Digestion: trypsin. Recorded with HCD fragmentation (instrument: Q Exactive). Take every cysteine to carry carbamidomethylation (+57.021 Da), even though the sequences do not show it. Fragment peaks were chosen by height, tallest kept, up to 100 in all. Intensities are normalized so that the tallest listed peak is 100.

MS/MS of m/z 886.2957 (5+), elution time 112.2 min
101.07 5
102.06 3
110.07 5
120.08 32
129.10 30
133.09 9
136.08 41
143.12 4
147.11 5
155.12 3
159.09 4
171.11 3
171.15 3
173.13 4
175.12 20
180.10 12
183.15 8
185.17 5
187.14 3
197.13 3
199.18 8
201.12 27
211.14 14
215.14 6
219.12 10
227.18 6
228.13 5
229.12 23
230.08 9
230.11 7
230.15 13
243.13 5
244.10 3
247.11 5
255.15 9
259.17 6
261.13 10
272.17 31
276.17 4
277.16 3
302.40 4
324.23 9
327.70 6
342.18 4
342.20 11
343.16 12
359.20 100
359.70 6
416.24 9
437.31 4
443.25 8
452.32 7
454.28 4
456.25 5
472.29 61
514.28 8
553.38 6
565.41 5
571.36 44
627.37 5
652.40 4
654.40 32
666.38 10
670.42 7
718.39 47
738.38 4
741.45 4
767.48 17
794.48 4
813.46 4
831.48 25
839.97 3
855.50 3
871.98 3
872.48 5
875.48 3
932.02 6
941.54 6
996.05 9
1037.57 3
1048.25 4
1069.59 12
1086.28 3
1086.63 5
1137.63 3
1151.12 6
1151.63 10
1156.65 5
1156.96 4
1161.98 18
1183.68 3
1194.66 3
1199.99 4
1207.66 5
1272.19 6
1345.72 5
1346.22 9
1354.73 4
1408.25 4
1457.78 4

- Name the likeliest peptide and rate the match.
  DIITKVANVELYYRAIQFYLEFKPLLLNDLLM[Oxidation]VLSPR
How sure: 99%

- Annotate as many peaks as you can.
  {"y(1)": 175.12, "y(2)": 272.17, "y(3)": 359.20, "y(4)": 472.29, "y(5)": 571.36, "y(6)": 718.39, "y(6)(2+)": 359.70, "y(7)": 831.48, "y(7)(2+)": 416.24, "b(2)": 229.12, "b(3)": 342.20, "b(4)": 443.25, "b(6)": 670.42, "b(7)": 741.45, "b(8)": 855.50, "b(14)(2+)": 839.97, "b(15)(2+)": 875.48, "b(16)(2+)": 932.02, "b(17)(2+)": 996.05, "b(18)(2+)": 1069.59, "b(19)(2+)": 1151.12, "b(20)(2+)": 1207.66, "b(21)(2+)": 1272.19, "b(22)(2+)": 1345.72, "b(29)(3+)": 1161.98, "y(2)-17": 255.15, "y(3)-17": 342.18, "y(4)-18": 454.28, "y(4)-17(2+)": 228.13, "y(6)-64": 654.40, "y(6)-64(2+)": 327.70, "y(7)-64": 767.48, "y(7)-18": 813.46, "b(6)-18": 652.40, "a(2)": 201.12, "VA-28 internal": 143.12, "VA internal": 171.11, "PL-28 internal": 183.15, "IT-28 internal": 187.14, "IT-18 internal": 197.13, "II-28 internal": 199.18, "PL internal": 211.14, "IT internal": 215.14, "M[Oxidation]V-28 internal": 219.12, "II internal": 227.18, "ND internal": 230.08, "TK internal": 230.15, "EL internal": 243.13, "M[Oxidation]V internal": 247.11, "LM[Oxidation] internal": 261.13, "FK internal": 276.17, "LY internal": 277.16, "PLL internal": 324.23, "NVE internal": 343.16, "PLLL internal": 437.31, "KPLL internal": 452.32, "NVEL internal": 456.25, "PLLLND internal": 666.38, "imm(Q)": 101.07, "imm(E)": 102.06, "imm(F)": 120.08, "imm(Y)": 136.08, "b(19)(2+) iso1": 1151.63, "b(22)(2+) iso1": 1346.22}

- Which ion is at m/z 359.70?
  The m/z 359.70 peak is y(6)(2+), meaning the last 6 residues (MVLSPR), charge 2+.

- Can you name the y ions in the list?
  y1, y2, y3, y4, y5, y6 and y7.

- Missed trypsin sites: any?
  The number of missed sites is 2: after K5 and R14.